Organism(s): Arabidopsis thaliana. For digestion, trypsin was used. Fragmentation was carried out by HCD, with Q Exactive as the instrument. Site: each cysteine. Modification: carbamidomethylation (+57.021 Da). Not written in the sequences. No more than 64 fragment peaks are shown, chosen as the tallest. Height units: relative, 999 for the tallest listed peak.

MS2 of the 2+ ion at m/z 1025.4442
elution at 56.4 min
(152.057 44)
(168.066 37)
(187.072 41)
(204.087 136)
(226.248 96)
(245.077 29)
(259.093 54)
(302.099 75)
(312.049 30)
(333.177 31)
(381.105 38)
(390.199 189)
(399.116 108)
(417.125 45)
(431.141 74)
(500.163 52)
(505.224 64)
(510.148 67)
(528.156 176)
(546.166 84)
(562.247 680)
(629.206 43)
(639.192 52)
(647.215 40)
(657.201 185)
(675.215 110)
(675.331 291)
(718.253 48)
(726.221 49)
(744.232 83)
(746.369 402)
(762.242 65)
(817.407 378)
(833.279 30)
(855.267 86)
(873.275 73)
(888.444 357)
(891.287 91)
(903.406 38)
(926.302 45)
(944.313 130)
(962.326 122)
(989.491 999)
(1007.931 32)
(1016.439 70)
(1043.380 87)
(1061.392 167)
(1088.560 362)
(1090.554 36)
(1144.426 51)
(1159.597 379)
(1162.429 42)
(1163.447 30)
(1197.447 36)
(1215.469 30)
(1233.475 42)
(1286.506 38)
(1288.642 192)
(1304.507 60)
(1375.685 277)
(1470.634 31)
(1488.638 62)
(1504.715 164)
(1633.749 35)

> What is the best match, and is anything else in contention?
EDN(deam)GEESEAVTAAAIGDGGEK
Estimated confidence: 0.98

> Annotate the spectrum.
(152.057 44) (?)
(168.066 37) (?)
(187.072 41) (internal GE)
(204.087 136) (?)
(226.248 96) (?)
(245.077 29) (b2)
(259.093 54) (internal EE)
(302.099 75) (internal N(deam)GE)
(312.049 30) (?)
(333.177 31) (y3)
(381.105 38) (?)
(390.199 189) (y4)
(399.116 108) (b4-H2O)
(417.125 45) (b4)
(431.141 74) (internal N(deam)GEE)
(500.163 52) (?)
(505.224 64) (y5)
(510.148 67) (?)
(528.156 176) (b5-H2O)
(546.166 84) (b5)
(562.247 680) (y6)
(629.206 43) (?)
(639.192 52) (?)
(647.215 40) (a6)
(657.201 185) (b6-H2O)
(675.215 110) (b6)
(675.331 291) (y7)
(718.253 48) (?)
(726.221 49) (?)
(744.232 83) (b7-H2O)
(746.369 402) (y8)
(762.242 65) (b7)
(817.407 378) (y9)
(833.279 30) (?)
(855.267 86) (?)
(873.275 73) (b8-H2O)
(888.444 357) (y10)
(891.287 91) (b8)
(903.406 38) (y19 2+)
(926.302 45) (?)
(944.313 130) (b9-H2O)
(962.326 122) (b9)
(989.491 999) (y11)
(1007.931 32) (?)
(1016.439 70) (precursor-H2O 2+)
(1043.380 87) (b10-H2O)
(1061.392 167) (b10)
(1088.560 362) (y12)
(1090.554 36) (?)
(1144.426 51) (b11-H2O)
(1159.597 379) (y13)
(1162.429 42) (b11)
(1163.447 30) (?)
(1197.447 36) (?)
(1215.469 30) (b12-H2O)
(1233.475 42) (b12)
(1286.506 38) (b13-H2O)
(1288.642 192) (y14)
(1304.507 60) (b13)
(1375.685 277) (?)
(1470.634 31) (b15-H2O)
(1488.638 62) (b15)
(1504.715 164) (y16)
(1633.749 35) (y17)

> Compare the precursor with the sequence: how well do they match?
theoretical_mz=1025.4402; error=+3.9 ppm.

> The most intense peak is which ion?
Assignment for m/z 989.491: y11, i.e. the last 11 residues (TAAAIGDGGEK), charge 1+.

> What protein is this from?
(thale cress) hypothetical protein (At4g37300, A0A7G2F438), residues 119 to 139; number of other genes with the same peptide: 2.

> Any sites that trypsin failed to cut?
No missed cleavages.